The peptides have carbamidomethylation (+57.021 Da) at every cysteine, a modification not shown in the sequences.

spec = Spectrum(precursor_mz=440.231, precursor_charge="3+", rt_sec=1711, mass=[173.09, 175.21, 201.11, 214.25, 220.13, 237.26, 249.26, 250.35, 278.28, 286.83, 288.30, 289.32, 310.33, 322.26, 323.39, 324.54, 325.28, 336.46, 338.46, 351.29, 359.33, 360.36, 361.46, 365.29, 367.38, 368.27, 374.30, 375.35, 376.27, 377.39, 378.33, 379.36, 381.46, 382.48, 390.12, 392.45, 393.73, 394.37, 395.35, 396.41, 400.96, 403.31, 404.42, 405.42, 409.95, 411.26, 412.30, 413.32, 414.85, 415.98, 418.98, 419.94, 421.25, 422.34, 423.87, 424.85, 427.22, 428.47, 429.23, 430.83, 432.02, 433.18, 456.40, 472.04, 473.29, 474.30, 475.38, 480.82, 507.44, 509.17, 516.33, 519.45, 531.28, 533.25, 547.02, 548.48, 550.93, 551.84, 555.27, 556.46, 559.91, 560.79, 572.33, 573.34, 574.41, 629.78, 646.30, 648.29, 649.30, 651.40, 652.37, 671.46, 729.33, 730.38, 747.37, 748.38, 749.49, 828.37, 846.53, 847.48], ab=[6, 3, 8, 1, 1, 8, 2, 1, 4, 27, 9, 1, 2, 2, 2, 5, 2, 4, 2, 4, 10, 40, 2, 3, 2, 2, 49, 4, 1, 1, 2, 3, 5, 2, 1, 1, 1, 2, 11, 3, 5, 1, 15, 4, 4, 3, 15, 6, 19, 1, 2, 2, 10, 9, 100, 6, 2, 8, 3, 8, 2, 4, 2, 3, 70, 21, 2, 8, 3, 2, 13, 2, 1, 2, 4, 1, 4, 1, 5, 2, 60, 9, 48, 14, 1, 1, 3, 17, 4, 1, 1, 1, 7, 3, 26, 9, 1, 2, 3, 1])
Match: TVTACDVVNALR
How sure: 0.99
Modified residues: only the fixed ones
Molecular formula: C54H95N17O19S
Calculated monoisotopic mass: 1317.6711 Da
Intensity explained: 64%
Backbone bonds with an ion: 7 of 11
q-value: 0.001
Fragment matches:
423.87: b8(2+)
473.29: y4
559.91: y10(2+)
374.30: b7(2+)
572.33: y5
286.83: y5(2+)
747.37: b7
474.30: y4 13C
414.85: b8-18(2+)
648.29: b6
573.34: y5 13C
516.33: b10(2+)
359.33: y3
288.30: y2
748.38: b7 13C
237.26: y4(2+)
201.11: b2
729.33: b7-18
649.30: b6 13C
730.38: b7-18 13C
846.53: b8
175.21: y1
847.48: b8 13C

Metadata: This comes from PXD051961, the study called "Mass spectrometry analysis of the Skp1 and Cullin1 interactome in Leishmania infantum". The sample was obtained from Leishmania infantum. The sample: material: promastigote cells; genotype: 3xmyc-mCherry::CUL1 tagged; treatment: anti-myc pull-down, bait CUL1; extract: anti-myc immunoprecipitate, on-bead tryptic digest. Enzymatic digestion was performed using trypsin. Note that the data were acquired on LTQ Orbitrap Velos with CID fragmentation. MS2 resolution: low (0.5 m/z tolerance).